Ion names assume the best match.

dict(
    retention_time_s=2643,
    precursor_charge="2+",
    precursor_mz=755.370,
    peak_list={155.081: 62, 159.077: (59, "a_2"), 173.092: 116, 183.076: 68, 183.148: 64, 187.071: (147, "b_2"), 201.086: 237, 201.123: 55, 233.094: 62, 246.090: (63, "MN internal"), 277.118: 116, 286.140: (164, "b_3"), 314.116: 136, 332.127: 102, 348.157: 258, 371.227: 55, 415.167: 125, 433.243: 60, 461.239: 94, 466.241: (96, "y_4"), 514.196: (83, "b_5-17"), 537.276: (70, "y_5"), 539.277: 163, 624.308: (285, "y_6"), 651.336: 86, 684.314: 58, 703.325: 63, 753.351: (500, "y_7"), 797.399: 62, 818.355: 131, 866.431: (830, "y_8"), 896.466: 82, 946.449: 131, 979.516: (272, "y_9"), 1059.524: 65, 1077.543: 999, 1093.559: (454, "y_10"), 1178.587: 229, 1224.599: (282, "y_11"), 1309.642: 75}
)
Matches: {"GEVMNLLESAGFSR": "99%"}
Monoisotopic mass: 1508.7293 Da | Measured neutral mass: 1508.725 Da | Order taken from the database: G1-E2, G11-R14

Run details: Source species: Arabidopsis thaliana. Proteins were cut into peptides with trypsin.